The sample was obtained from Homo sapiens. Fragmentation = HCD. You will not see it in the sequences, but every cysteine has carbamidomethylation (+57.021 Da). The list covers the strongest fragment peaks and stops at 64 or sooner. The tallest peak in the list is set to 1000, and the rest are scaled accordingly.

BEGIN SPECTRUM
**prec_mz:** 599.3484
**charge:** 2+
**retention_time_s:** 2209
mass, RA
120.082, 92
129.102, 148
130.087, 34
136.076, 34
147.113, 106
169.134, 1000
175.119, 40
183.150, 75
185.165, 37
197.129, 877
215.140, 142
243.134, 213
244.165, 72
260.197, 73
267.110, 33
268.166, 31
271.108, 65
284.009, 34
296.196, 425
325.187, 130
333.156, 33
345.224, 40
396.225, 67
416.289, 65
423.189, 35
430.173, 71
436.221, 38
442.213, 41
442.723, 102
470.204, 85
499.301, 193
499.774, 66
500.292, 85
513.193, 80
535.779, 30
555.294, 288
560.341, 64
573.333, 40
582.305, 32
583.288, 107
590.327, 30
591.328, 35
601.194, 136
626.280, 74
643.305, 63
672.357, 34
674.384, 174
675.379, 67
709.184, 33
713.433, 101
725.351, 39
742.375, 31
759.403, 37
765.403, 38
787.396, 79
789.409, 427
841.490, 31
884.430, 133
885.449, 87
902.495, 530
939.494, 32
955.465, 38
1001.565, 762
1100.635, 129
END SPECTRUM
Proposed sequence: PVVIDNGSGVIK
Assignment confidence: 0.99
Runners-up: none
Modified residues: none | Formula: C53H92N14O17 | Precursor error: +4.8 ppm | Cleavages seen: 9 of 11 | Order not fixed by the main ion series: G7-S8, G9-V10
Fragment matches: y1-H2O 129.102, y1-NH3 130.087, y1 147.113, a2 169.134, b2 197.129, y2 260.197, b3 296.196, y4 416.289, y6 560.341, y7 674.384, y8 789.409, y9 902.495, y10 1001.565, y11 1100.635